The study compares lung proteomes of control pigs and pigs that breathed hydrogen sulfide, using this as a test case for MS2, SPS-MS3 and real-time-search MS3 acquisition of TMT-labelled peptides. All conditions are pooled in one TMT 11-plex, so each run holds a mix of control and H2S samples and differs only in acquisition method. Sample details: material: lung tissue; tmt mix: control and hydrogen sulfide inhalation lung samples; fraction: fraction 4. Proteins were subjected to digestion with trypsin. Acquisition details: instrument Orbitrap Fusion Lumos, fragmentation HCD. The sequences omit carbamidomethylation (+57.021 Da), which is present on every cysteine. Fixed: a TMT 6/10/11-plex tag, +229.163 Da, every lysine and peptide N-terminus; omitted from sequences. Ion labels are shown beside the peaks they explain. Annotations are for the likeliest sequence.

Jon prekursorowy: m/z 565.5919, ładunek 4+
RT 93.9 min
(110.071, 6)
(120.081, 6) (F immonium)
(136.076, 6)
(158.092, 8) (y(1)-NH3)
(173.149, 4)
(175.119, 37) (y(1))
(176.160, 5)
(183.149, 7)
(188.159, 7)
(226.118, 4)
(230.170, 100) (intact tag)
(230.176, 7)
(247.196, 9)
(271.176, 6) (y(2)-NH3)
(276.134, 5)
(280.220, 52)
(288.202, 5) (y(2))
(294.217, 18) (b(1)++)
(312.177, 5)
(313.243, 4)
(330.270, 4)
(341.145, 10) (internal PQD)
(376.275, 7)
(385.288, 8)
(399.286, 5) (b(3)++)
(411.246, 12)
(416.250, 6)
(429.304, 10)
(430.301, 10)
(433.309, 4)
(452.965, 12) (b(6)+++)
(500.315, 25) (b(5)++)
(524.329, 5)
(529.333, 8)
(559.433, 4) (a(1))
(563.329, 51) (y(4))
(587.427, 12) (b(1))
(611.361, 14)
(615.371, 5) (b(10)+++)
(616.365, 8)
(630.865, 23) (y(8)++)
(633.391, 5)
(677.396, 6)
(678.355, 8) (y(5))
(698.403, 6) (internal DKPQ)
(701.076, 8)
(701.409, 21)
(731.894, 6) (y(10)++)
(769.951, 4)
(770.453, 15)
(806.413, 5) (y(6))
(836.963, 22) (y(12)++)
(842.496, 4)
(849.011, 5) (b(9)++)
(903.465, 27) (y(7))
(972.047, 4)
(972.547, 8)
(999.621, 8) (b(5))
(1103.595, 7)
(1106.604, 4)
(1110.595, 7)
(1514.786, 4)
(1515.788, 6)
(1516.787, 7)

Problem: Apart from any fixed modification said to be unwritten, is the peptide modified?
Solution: Modifications to report: none.

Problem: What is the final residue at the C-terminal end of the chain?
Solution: Arginine, i.e. R.

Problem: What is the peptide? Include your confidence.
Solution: KPLSDKPQDFQIR
Probability correct: 99%

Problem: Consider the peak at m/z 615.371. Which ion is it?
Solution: You are looking at b(10)+++ at m/z 615.371, which corresponds to the first 10 residues (KPLSDKPQDF), charge 3+.

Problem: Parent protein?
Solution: Dysferlin (A0A8D0WS70), residues 245 to 257 (shared; other genes: 68).

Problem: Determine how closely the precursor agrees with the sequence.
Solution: Calculation gives m/z 565.5912, hence an error of +1.3 ppm.

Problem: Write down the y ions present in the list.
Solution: y1, y2, y4, y5, y6, y7, y8, y10 and y12.